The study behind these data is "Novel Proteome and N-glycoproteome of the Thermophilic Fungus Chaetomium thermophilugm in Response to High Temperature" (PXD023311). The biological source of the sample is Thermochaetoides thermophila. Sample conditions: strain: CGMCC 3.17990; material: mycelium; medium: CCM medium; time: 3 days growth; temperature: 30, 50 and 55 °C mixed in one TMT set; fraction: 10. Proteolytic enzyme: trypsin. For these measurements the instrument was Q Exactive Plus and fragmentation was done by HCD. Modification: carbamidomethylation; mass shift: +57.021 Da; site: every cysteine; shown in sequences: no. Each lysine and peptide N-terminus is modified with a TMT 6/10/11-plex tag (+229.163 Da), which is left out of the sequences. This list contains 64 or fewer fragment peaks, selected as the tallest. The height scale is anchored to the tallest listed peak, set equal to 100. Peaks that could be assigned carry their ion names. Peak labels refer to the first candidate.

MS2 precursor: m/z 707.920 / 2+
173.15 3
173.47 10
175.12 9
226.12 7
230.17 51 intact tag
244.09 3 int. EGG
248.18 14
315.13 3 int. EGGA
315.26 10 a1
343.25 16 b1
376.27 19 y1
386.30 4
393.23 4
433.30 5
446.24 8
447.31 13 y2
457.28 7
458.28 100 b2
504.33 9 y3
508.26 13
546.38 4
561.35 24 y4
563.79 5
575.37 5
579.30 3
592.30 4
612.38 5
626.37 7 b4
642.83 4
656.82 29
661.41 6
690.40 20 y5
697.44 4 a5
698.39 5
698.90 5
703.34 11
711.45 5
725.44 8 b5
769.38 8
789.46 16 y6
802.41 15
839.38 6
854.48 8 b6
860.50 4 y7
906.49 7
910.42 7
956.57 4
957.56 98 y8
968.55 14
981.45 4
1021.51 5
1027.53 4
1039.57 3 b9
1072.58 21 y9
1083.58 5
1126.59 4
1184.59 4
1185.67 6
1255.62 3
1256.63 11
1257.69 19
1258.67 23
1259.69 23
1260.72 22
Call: IDPAVEGGAK, 99%
Chemical formula: C57[13C]8H109N13[15N]2O19 | Monoisotopic mass: 1413.8233 Da | Bond coverage: 9 of 9 | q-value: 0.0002 | Protein match: Uncharacterized protein (CTHT_0038060, G0S898) | Location: 371-380 | Measured neutral mass: 1413.825 Da | Order taken from the database: none
Probably co-isolated: YDAEMAAGK, 2+, precursor 707.38. Ions: y2 433.30, b2 508.26, y4 575.37, b3 579.30, b5 839.38, y7 906.49, b6 910.42, b7 981.45, y8 1021.51